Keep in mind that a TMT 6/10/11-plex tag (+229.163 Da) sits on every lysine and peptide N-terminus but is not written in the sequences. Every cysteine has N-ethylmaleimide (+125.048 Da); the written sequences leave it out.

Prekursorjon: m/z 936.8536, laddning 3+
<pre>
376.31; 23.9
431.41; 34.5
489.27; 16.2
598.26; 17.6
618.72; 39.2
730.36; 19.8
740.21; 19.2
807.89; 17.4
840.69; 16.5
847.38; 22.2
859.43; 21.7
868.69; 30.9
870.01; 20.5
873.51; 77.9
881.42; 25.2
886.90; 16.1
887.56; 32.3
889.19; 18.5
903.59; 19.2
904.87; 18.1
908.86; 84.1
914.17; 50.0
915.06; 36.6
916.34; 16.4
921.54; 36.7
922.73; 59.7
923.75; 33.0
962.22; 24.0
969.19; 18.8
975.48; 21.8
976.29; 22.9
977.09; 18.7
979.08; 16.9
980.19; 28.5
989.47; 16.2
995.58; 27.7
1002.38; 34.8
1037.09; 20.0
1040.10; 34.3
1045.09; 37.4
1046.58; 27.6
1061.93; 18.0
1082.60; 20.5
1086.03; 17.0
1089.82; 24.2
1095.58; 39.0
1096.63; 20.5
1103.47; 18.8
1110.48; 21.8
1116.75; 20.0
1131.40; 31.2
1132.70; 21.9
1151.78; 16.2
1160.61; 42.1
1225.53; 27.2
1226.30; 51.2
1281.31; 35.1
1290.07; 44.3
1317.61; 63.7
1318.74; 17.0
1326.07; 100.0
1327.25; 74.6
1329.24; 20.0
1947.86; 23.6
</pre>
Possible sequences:
#1 QMQLEN(deam)VSVALEFLDRESIK: 0.70
#2 QMQLENVSVALEFLDRESIK via the M+1 peak: 0.20
The 1 Da shift has two readings: isotope or deamidation.
Source protein: Filamin-A (Flna, Q8BTM8)
Position in protein: 101-120
Precursor neutral mass: 2807.539 Da
Peak annotations under the best match: 376.31 = y1 | 431.41 = y5 2+ | 489.27 = y2 or b2 | 730.36 = b4 | 740.21 = y10 2+ | 859.43 = b5 | 868.69 = y13 2+ | 975.48 = y15 2+ | 1040.10 = y16 2+ | 1089.82 = y7 | 1151.78 = b18-H2O 2+ or y18-H2O 2+ | 1226.30 = y19 2+ | 1947.86 = b15

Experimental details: Organism of origin: Mus musculus. Cleaved with trypsin. The fragmentation method was CID, and the measurements were made on LTQ Orbitrap Velos. Fragment m/z values are accurate only to about 0.5.